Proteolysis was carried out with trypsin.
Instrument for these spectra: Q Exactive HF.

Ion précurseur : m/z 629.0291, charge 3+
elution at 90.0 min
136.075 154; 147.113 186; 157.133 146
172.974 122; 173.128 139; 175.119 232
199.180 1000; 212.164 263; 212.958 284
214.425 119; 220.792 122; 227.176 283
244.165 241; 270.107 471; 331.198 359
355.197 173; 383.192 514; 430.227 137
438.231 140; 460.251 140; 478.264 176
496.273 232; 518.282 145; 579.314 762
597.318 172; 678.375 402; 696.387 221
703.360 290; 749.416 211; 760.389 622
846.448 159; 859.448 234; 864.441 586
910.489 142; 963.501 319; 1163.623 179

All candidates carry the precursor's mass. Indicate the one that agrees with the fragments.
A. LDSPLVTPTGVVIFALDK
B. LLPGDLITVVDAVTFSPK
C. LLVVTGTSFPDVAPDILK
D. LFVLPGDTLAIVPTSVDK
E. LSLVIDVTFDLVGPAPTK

B

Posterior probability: 99%
Matched peaks: 147.113 [y1] | 244.165 [y2] | 331.198 [y3] | 478.264 [y4] | 579.314 [y5] | 678.375 [y6] | 749.416 [y7] | 864.441 [y8] | 963.501 [y9] | 1163.623 [y11] | 227.176 [b2] | 496.273 [b5] | 460.251 [y4-H2O] | 846.448 [y8-H2O] | 199.180 [a2] | 270.107 [int(PGD)] | 383.192 [int(LPGD)] | 597.318 [int(PGDLIT)]